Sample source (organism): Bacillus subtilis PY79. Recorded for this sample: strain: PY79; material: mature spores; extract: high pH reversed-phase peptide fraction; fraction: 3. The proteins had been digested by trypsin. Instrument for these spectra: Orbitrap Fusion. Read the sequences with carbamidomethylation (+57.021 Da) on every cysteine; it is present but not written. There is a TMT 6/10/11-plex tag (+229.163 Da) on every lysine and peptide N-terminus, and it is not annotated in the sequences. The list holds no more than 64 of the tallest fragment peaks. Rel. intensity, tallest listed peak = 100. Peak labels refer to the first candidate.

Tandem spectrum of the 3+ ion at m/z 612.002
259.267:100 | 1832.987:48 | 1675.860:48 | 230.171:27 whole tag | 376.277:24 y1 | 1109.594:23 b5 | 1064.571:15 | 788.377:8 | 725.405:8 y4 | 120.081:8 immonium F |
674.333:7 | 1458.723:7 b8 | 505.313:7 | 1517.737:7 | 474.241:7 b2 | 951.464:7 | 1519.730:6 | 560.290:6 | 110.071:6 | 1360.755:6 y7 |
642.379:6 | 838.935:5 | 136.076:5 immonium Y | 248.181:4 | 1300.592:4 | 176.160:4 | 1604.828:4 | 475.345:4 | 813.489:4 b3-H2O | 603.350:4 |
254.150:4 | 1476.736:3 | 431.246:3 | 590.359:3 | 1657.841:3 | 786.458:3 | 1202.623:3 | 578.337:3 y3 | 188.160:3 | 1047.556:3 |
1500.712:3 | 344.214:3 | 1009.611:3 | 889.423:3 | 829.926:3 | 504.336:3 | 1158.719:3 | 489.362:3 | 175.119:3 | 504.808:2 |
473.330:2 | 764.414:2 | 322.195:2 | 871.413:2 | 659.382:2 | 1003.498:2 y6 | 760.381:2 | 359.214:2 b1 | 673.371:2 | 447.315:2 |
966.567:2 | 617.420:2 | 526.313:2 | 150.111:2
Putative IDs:
1. EDKYDFSDK (0.99)
Matched intensity: 25%
Cleavages seen: 6 of 8
Protein: L-cystine-binding protein TcyA (tcyA, P42199)
Position in protein: 119-127
Measured neutral mass: 1832.984 Da
Order not fixed by the main ion series: Y4-D5, S7-D8